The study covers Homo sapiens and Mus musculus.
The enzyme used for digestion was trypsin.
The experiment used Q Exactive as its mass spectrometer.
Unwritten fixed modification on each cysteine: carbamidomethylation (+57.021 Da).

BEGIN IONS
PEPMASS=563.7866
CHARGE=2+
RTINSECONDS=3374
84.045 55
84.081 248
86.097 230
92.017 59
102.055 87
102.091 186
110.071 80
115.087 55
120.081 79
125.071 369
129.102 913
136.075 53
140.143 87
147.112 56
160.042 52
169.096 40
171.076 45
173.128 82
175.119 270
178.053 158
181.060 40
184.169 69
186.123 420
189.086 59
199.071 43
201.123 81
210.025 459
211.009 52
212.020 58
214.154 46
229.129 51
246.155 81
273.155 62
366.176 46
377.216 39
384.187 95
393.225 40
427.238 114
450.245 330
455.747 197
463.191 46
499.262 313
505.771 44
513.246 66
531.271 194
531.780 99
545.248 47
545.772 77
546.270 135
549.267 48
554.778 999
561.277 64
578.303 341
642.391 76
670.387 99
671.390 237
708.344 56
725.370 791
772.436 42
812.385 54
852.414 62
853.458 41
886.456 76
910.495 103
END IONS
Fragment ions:
175.119,y1 +R
246.155,y2 +A
393.225,y3 +F
450.245,y4 +G
578.303,y5 +Q
725.370,y6 +F
853.458,y7 +K
427.238,y7++
910.495,y8 +G
455.747,y8++
499.262,y9++ +S
549.267,b5
229.129,y2-NH3
561.277,y5-NH3
708.344,y6-NH3
199.071,b2-H2O
384.187,b4-H2O
102.055,a1
189.086,a2
554.778,p-H2O++
186.123,int. GK
273.155,int. SGK
84.045,imm. E-H2O
84.081,imm. K-NH3
120.081,imm. F
Sequence: ESGKFQGFAR (0.99)
Chemical formula: C50H75N15O15; Cleavages seen: 9 of 9; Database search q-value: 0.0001; Residues the ladder does not order: none